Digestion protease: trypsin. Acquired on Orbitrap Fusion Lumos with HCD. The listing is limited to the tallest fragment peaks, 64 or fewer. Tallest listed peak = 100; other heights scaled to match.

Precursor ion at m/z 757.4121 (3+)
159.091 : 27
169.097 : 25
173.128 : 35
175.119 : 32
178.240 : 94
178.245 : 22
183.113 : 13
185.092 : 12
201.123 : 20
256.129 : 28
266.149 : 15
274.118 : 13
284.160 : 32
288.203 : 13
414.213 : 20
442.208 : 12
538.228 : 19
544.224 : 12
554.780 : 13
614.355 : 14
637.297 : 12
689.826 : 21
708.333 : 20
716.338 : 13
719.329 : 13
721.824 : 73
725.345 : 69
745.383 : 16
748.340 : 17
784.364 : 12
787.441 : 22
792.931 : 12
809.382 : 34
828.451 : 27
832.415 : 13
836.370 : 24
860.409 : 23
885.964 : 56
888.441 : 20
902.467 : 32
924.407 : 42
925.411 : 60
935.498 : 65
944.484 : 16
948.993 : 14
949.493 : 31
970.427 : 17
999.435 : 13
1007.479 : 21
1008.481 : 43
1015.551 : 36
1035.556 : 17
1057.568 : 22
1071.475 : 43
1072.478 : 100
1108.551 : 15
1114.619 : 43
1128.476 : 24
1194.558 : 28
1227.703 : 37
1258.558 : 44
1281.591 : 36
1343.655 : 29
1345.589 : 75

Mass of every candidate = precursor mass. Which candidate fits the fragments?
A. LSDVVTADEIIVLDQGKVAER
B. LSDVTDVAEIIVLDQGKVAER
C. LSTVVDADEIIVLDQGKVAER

(C)

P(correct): 99%
Fragment matches:
173.128: a2
175.119: y1
183.113: b2-H2O
201.123: b2
284.160: b3-H2O
614.355: y11(2+)
787.441: y7
792.931: y14(2+)
828.451: y15(2+)
885.964: y16(2+)
902.467: y8
935.498: y17(2+)
1015.551: y9
1035.556: y19(2+)
1114.619: y10
1227.703: y11
Probably mixed in: APSWFDTGLSEM(+15.99)R (2+, m/z 756.84): b2 169.097, b3 256.129, b4 442.208, y4 538.228, y6 708.333, y7 809.382, y8 924.407, y9 1071.475